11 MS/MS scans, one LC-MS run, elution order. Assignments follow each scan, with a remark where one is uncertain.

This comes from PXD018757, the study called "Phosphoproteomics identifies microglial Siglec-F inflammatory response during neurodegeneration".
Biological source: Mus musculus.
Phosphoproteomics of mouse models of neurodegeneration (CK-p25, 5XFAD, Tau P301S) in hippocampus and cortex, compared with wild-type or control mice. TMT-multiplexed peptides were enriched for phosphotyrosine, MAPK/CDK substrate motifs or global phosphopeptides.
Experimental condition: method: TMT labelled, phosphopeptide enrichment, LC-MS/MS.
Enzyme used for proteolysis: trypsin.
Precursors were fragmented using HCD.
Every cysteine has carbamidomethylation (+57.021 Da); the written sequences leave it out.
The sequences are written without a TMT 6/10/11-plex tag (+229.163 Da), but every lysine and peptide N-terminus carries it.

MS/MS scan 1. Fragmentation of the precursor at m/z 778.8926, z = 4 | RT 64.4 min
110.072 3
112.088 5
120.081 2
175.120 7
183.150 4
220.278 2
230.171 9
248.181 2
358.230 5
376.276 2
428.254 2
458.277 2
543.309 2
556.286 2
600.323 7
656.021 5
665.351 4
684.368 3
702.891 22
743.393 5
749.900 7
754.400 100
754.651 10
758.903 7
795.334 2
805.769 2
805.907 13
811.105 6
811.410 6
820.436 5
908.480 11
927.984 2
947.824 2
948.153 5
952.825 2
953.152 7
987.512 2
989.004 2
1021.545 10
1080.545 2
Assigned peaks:
- 175.120: y1
- 358.230: b1
- 543.309: b4
- 600.323: b5
- 428.254: b7++
- 684.368: b13++
- 805.907: b16++
- 665.351: b20+++
- 754.400: b23+++
- 556.286: y5-H2O
- 811.410: y8-H3PO4
- 1021.545: y10-H3PO4
- 702.891: y14-H3PO4++
- 908.480: y19-H3PO4++
- 987.512: y21-H3PO4++
- 1080.545: y23-H3PO4++
- 989.004: b20-NH3++
- 112.088: R-NH3 immonium
- 230.171: whole tag
Possible peptides:
- QAGGGVRGEGTPAAGDGLGRPLGPT(ph)PSQSR - 0.30
- QAGGGVRGEGTPAAGDGLGRPLGPTPSQS(ph)R - 0.30
- QAGGGVRGEGTPAAGDGLGRPLGPTPS(ph)QSR - 0.30
Positional isomers that this scan does not fully resolve.

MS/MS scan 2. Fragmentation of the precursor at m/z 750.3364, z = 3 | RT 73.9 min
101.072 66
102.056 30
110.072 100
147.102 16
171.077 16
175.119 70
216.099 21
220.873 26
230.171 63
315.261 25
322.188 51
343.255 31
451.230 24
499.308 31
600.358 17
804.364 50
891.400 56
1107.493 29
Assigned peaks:
- 175.119: y1
- 322.188: y2
- 451.230: y3
- 804.364: y6
- 891.400: y7
- 343.255: b1
- 499.308: b3-H3PO4
- 600.358: b4-H3PO4
- 315.261: a1
- 216.099: int SQ
- 101.072: Q immonium
- 102.056: E immonium
- 110.072: H immonium
- 230.171: whole tag
Possible peptides:
- LSS(ph)TETSQSQSSHEEFR - 0.25
- LS(ph)STETSQSQSSHEEFR - 0.20
- LSSTET(ph)SQSQSSHEEFR - 0.15
- LSSTETS(ph)QSQSSHEEFR - 0.15
Positional isomers that this scan does not fully resolve.

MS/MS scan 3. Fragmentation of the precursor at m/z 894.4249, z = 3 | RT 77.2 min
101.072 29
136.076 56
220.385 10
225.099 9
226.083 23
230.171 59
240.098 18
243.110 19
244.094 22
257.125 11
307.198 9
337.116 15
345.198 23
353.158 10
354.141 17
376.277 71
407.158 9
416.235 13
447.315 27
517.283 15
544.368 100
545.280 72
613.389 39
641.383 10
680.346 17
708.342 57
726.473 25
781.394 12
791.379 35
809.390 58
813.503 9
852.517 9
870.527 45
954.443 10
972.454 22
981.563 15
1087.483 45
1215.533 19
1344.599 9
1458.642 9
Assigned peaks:
- 376.277: y1
- 447.315: y2
- 544.368: y3
- 345.198: b1
- 416.235: b2
- 545.280: b3
- 708.342: b4
- 809.390: b5
- 972.454: b6
- 1087.483: b7
- 1215.533: b8
- 613.389: y4-H3PO4
- 307.198: y4-H3PO4++
- 726.473: y5-H3PO4
- 813.503: y6-H3PO4
- 870.527: y7-H3PO4
- 791.379: b5-H2O
- 954.443: b6-H2O
- 517.283: a3
- 680.346: a4
- 781.394: a5
- 243.110: int QN
- 244.094: int DQ
- 257.125: int QQ
- 407.158: int YDQ
- 101.072: Q immonium
- 136.076: Y immonium
- 230.171: whole tag
Possible peptides:
- DAEYTYDQQNQQGSLS(ph)PAK - 0.99

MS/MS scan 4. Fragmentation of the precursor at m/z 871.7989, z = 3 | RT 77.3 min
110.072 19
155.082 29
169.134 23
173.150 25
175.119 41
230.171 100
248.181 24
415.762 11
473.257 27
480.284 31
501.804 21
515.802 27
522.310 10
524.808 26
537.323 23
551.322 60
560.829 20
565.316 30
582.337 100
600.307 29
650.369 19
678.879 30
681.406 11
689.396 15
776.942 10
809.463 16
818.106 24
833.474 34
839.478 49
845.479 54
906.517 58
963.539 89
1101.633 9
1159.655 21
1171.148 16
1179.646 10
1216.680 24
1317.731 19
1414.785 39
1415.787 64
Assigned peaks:
- 175.119: y1
- 582.337: y6
- 681.406: y7
- 809.463: y9
- 906.517: y10
- 963.539: y11
- 1159.655: y13
- 1216.680: y14
- 1317.731: y15
- 1414.785: y16
- 600.307: b7++
- 565.316: y6-NH3
- 473.257: b3-H3PO4
- 415.762: b4-H3PO4++
- 480.284: b5-H3PO4++
- 515.802: b6-H3PO4++
- 1101.633: b7-H3PO4
- 551.322: b7-H3PO4++
- 650.369: b9-H3PO4++
- 678.879: b10-H3PO4++
- 776.942: b12-H3PO4++
- 1171.148: b22-H3PO4++
- 155.082: int GP
- 230.171: whole tag
- 1415.787: y16 13C
Possible peptides:
- S(ph)SSKEAAPTGPVGPGAVPGPGVR - 0.55
- SS(ph)SKEAAPTGPVGPGAVPGPGVR - 0.20
- SSS(ph)KEAAPTGPVGPGAVPGPGVR - 0.20
Positional isomers that this scan does not fully resolve.

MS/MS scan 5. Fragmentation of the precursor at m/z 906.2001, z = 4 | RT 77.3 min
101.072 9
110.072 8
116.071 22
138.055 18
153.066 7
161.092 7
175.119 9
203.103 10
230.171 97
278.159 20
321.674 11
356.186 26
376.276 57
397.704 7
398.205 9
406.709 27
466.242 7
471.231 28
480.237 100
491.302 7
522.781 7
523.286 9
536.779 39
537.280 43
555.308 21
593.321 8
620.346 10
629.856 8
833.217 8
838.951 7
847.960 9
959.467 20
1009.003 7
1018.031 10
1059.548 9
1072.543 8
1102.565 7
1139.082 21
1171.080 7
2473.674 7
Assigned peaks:
- 376.276: y1
- 491.302: y2
- 620.346: y3
- 555.308: b3
- 278.159: b3++
- 321.674: b4++
- 959.467: b7
- 480.237: b7++
- 1072.543: b8
- 536.779: b8++
- 593.321: b9++
- 356.186: b5-H2O++
- 406.709: b6-H2O++
- 471.231: b7-H2O++
- 110.072: H immonium
- 230.171: whole tag
- 537.280: b8++ 13C
Possible peptides:
- STHSSTELLASM(ox)GSVDETKENGS(ph)VEDK - 0.35
- STHSSTELLAS(ph)M(ox)GSVDETKENGSVEDK - 0.25
- STHSSTELLASM(ox)GS(ph)VDETKENGSVEDK - 0.20
- STHSSTELLASM(ox)GSVDET(ph)KENGSVEDK - 0.10
Positional isomers that this scan does not fully resolve.

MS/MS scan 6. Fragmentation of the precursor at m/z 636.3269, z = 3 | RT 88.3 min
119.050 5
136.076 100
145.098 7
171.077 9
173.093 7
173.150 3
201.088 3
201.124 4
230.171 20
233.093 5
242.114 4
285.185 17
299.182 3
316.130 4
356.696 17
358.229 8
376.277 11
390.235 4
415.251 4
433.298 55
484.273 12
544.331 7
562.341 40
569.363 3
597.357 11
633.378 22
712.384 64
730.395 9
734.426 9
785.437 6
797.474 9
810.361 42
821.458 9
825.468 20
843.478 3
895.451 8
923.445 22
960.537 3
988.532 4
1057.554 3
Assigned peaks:
- 376.277: y1
- 433.298: y2
- 562.341: y3
- 633.378: y4
- 734.426: y5
- 821.458: y6
- 358.229: b1
- 415.251: b2
- 810.361: b5
- 923.445: b6
- 544.331: y3-H2O
- 484.273: b3-H3PO4
- 597.357: b4-H3PO4
- 712.384: b5-H3PO4
- 825.468: b6-H3PO4
- 988.532: b7-H3PO4
- 895.451: a6
- 145.098: int TA-CO
- 173.093: int TA
- 201.088: int AE
- 136.076: Y immonium
- 230.171: whole tag
Possible peptides:
- QGS(ph)LDIYSTAEGK - 0.99

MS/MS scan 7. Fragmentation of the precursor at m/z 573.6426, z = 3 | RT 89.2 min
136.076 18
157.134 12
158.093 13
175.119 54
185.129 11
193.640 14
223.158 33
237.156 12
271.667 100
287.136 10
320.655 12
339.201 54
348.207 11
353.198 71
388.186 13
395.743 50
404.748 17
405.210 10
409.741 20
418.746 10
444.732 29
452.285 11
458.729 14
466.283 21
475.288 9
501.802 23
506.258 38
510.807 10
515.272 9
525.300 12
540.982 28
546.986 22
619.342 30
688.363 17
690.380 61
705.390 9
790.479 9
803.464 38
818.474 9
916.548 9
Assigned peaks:
- 175.119: y1
- 405.210: y3
- 506.258: y4
- 619.342: y5
- 690.380: y6
- 803.464: y7
- 916.548: y8
- 193.640: b1++
- 237.156: b2++
- 320.655: b3++
- 458.729: b5++
- 515.272: b6++
- 158.093: y1-NH3
- 287.136: y2-NH3
- 388.186: y3-NH3
- 271.667: b3-H3PO4++
- 705.390: b4-H3PO4
- 353.198: b4-H3PO4++
- 818.474: b5-H3PO4
- 409.741: b5-H3PO4++
- 466.283: b6-H3PO4++
- 501.802: b7-H3PO4++
- 540.982: precursor-H3PO4+++
- 157.134: int LA-CO
- 185.129: int LA
- 136.076: Y immonium
Possible peptides:
- RSS(ph)YLLAITTER - 0.90
- RS(ph)SYLLAITTER - 0.05
Positional isomers that this scan does not fully resolve.

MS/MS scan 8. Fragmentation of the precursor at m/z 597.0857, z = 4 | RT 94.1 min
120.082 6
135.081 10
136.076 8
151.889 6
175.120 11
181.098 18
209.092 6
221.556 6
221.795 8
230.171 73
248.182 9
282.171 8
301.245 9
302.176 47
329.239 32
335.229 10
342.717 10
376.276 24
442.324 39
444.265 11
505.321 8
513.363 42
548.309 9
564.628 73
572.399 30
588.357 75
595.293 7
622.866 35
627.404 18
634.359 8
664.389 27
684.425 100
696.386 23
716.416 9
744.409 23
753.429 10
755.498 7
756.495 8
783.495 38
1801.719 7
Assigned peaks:
- 376.276: y1
- 505.321: y2
- 634.359: y3
- 588.357: y6++
- 329.239: b1
- 442.324: b2
- 513.363: b3
- 627.404: b4
- 684.425: b5
- 783.495: b6
- 622.866: y7-H3PO4++
- 696.386: y8-H3PO4++
- 301.245: a1
- 755.498: a6
- 230.171: whole tag
Possible peptides:
- VLANGVLM(ox)S(ph)PKSEEK - 0.98

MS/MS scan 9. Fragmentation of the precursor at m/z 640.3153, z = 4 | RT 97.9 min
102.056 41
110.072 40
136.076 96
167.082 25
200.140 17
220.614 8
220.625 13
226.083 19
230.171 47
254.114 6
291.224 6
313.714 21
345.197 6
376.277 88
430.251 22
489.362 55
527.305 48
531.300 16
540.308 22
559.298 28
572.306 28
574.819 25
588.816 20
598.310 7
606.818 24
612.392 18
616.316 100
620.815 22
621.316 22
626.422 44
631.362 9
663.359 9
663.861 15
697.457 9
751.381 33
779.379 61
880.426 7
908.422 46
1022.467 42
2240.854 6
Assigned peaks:
- 376.277: y1
- 489.362: y2
- 626.422: y3
- 313.714: y3++
- 697.457: y4
- 572.306: y8++
- 430.251: b2
- 559.298: b3
- 616.316: b4
- 779.379: b5
- 908.422: b6
- 1022.467: b7
- 540.308: y8-CH4SO++
- 606.818: y9-H3PO4++
- 663.359: y10-H3PO4++
- 598.310: b4-H2O
- 531.300: a3
- 751.381: a5
- 880.426: a6
- 102.056: E immonium
- 110.072: H immonium
- 136.076: Y immonium
- 230.171: whole tag
Possible peptides:
- AEEGYENLLS(ph)PSDM(ox)AHIK - 0.98

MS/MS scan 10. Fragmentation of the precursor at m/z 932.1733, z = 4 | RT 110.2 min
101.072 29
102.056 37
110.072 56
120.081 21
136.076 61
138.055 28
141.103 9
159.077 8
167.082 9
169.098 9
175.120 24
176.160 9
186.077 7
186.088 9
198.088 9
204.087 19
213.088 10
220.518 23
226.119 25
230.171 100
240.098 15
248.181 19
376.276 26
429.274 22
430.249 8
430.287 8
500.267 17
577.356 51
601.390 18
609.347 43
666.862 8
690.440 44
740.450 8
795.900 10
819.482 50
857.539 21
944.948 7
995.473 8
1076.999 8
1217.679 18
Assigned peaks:
- 175.120: y1
- 857.539: y5
- 429.274: y5++
- 430.287: b2
- 577.356: b3
- 690.440: b4
- 819.482: b5
- 1217.679: y9-H3PO4
- 609.347: y9-H3PO4++
- 666.862: y10-H3PO4++
- 795.900: y12-H3PO4++
- 159.077: int SA
- 186.088: int GQ
- 101.072: Q immonium
- 102.056: E immonium
- 120.081: F immonium
- 136.076: Y immonium
- 230.171: whole tag
Possible peptides:
- SLFLEQS(ph)SAGQYTNSDEEDGYAS(ph)PEVKR - 0.35
- SLFLEQSS(ph)AGQYTNSDEEDGYAS(ph)PEVKR - 0.20
- SLFLEQSSAGQYTNS(ph)DEEDGYAS(ph)PEVKR - 0.10
- SLFLEQSSAGQY(ph)TNSDEEDGYAS(ph)PEVKR - 0.10
Positional isomers that this scan does not fully resolve.

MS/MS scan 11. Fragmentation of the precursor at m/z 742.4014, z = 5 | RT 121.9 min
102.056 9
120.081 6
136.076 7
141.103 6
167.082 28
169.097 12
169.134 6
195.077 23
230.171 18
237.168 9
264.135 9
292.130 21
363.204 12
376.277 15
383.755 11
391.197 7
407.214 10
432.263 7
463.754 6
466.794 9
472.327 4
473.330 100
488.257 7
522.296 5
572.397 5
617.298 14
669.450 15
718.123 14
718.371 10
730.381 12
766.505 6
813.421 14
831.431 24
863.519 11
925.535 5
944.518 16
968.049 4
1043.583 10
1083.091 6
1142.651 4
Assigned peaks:
- 376.277: y1
- 473.330: y2
- 237.168: y2++
- 572.397: y3
- 669.450: y4
- 766.505: y5
- 383.755: y5++
- 488.257: b2
- 617.298: b3
- 730.381: b4
- 831.431: b5
- 944.518: b6
- 1043.583: b7
- 1142.651: b8
- 466.794: y7-H3PO4++
- 813.421: b5-H2O
- 141.103: int AP-CO
- 169.097: int AP
- 102.056: E immonium
- 230.171: whole tag
Possible peptides:
- EEELTLVVVPRPEGVGTESSTAPAPS(ph)PPVPK - 0.80